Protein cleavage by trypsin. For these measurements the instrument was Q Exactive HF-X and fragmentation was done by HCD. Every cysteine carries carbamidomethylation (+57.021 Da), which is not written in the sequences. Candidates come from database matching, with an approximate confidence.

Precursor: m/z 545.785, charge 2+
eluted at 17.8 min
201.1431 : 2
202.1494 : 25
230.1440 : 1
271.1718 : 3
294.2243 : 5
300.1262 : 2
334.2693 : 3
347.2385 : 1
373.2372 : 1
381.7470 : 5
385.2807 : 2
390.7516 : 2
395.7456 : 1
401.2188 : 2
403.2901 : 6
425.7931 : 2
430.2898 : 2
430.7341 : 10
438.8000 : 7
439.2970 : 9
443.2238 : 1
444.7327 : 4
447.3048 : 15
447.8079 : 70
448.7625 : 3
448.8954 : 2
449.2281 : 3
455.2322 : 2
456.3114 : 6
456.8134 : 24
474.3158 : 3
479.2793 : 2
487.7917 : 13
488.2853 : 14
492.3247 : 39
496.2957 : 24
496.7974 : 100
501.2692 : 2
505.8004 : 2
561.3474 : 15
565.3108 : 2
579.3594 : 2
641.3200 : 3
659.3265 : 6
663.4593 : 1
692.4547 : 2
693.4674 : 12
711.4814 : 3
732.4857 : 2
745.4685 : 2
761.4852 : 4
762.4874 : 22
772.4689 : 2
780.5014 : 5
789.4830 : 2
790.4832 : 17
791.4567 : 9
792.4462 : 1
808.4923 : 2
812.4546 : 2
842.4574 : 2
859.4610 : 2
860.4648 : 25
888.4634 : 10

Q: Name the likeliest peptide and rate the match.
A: {"K(+4.03)S(+79.97)K(+4.03)S(+79.97)PTLR(+6.02)": "99%"}

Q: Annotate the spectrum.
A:
294.2243	y2
492.3247	y4
659.3265	y5
791.4567	y6
300.1262	b2
474.3158	y4-H2O
561.3474	y5-H3PO4
641.3200	y5-H2O
693.4674	y6-H3PO4
347.2385	y6-H3PO4++
860.4648	y7-H3PO4
430.7341	y7-H3PO4++
202.1494	b2-H3PO4
334.2693	b3-H3PO4
501.2692	b4-H3PO4
812.4546	b7-H3PO4
496.7974	p-H3PO4++